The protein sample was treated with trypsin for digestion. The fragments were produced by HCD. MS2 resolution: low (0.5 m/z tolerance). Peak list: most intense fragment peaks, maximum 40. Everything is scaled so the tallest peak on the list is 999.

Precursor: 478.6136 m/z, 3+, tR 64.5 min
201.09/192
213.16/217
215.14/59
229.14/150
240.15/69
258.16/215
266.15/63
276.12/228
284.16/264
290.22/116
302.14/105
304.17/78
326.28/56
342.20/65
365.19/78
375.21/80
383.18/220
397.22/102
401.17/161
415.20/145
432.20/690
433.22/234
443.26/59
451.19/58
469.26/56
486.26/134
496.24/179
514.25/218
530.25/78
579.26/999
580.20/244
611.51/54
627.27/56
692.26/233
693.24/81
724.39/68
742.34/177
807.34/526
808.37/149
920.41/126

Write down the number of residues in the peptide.
It contains 13 residues.

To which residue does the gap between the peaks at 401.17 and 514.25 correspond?
The residue matching the gap of 113.08 is leucine or isoleucine (L/I), residue mass 113.08.

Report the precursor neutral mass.
Mass (neutral) 1432.819 Da, computed as (m/z − 1.00728) × 3.

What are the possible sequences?
VLSTLLDIFGVEK [firm, 99%]

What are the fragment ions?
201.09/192 b4 2+
213.16/217 b2
215.14/59 ?
229.14/150 ?
240.15/69 ?
258.16/215 y2-H2O or b5 2+
266.15/63 ?
276.12/228 y2
284.16/264 ?
290.22/116 y5 2+
302.14/105 ?
304.17/78 ?
326.28/56 ?
342.20/65 ?
365.19/78 ?
375.21/80 y3
383.18/220 b4-H2O
397.22/102 ?
401.17/161 b4
415.20/145 y4-NH3
432.20/690 y4
433.22/234 y4 13C
443.26/59 ?
451.19/58 ?
469.26/56 ?
486.26/134 a5
496.24/179 b5-H2O
514.25/218 b5
530.25/78 b10 2+
579.26/999 y5
580.20/244 y5 13C
611.51/54 y11 2+
627.27/56 b6
692.26/233 y6
693.24/81 y6 13C
724.39/68 b7-H2O
742.34/177 b7
807.34/526 y7
808.37/149 y7 13C
920.41/126 y8

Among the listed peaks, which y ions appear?
y2, y3, y4, y5, y6, y7, y8 and y11.

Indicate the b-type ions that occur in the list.
b2, b4, b5, b6, b7 and b10.